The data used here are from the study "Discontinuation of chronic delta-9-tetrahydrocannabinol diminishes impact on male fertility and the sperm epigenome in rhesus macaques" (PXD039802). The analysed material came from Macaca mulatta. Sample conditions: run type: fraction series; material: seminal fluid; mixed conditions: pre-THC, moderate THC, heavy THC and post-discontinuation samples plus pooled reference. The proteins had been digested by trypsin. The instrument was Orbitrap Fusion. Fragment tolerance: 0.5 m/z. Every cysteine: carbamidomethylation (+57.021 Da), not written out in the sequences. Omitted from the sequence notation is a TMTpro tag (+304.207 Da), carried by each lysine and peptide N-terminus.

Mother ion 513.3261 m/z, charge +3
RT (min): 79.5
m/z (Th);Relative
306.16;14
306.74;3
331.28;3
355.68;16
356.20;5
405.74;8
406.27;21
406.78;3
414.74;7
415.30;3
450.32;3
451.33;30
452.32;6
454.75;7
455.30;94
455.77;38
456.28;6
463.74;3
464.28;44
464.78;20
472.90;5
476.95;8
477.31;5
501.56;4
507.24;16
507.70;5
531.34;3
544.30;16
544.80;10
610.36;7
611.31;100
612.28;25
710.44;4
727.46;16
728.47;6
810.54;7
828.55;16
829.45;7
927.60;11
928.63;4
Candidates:
1) ILPVTVCK, probability 0.99
Mods: only the fixed ones; Precursor error: +0.4 ppm; Bonds covered: 6 of 7; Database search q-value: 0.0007
Ions assigned: y2++ (306.16), y4++ (406.27), b5++ (414.74), y1 (451.33), y1 isotope (452.32), b6-H2O++ (455.30), y5++ (455.77), b6++ (464.28), precursor-H2O+++ (507.24), b2 (531.34), b7++ (544.30), b3-H2O (610.36), y2 (611.31), y2 isotope (612.28), y3 (710.44), b4 (727.46), b4 isotope (728.47), b5-H2O (810.54), b5 (828.55), b5 isotope (829.45), b6 (927.60), b6 isotope (928.63)